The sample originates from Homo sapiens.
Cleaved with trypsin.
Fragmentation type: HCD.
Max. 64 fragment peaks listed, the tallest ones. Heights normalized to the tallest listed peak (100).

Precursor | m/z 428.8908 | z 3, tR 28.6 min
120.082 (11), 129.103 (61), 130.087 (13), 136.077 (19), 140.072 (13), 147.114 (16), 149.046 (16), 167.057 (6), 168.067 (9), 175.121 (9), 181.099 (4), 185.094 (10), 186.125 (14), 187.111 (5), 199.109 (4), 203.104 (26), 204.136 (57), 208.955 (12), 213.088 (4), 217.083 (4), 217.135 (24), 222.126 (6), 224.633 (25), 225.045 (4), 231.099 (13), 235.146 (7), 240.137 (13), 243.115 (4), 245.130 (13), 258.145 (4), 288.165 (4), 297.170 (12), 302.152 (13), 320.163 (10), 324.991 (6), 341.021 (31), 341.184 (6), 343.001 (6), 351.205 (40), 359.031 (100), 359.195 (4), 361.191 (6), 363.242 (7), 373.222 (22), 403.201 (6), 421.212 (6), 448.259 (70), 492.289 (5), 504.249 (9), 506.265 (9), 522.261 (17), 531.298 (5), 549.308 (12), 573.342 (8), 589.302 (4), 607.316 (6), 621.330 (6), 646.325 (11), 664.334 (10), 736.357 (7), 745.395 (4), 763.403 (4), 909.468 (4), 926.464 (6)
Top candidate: TEKYVDTPFGK [almost certain, 99%]
Molecular formula: C59H89N13O19; Calculated mass: 1283.6398 Da; Precursor mass error: +8.4 ppm; Protein: S-methyl-5'-thioadenosine phosphorylase (MTAP, Q13126); Protein's organism: Homo sapiens; Precursor neutral mass: 1283.651 Da; Order taken from the database: T1-E2
Annotation:
120.082 11 F immonium
129.103 61 y1-H2O
130.087 13 y1-NH3
136.077 19 Y immonium
140.072 13 unknown
147.114 16 y1
149.046 16 unknown
167.057 6 unknown
168.067 9 unknown
175.121 9 unknown
181.099 4 TP-H2O internal
185.094 10 unknown
186.125 14 y2-H2O
187.111 5 y2-NH3
199.109 4 TP internal
203.104 26 a2
204.136 57 y2
208.955 12 unknown
213.088 4 b2-H2O
217.083 4 DT internal
217.135 24 PF-CO internal
222.126 6 unknown
224.633 25 y4²⁺
225.045 4 unknown
231.099 13 b2
235.146 7 unknown
240.137 13 EK-H2O internal
243.115 4 unknown
245.130 13 PF internal
258.145 4 EK internal
288.165 4 unknown
297.170 12 unknown
302.152 13 PFG internal
320.163 10 unknown
324.991 6 unknown
341.021 31 unknown
341.184 6 b3-H2O
343.001 6 unknown
351.205 40 y3
359.031 100 unknown
359.195 4 b3
361.191 6 unknown
363.242 7 unknown
373.222 22 unknown
403.201 6 TPFG internal
421.212 6 EKY internal
448.259 70 y4
492.289 5 unknown
504.249 9 b4-H2O
506.265 9 KYVD internal
522.261 17 b4
531.298 5 y5-H2O
549.308 12 y5
573.342 8 unknown
589.302 4 unknown
607.316 6 unknown
621.330 6 b5
646.325 11 y6-H2O
664.334 10 y6
736.357 7 b6
745.395 4 y7-H2O
763.403 4 y7
909.468 4 unknown
926.464 6 y8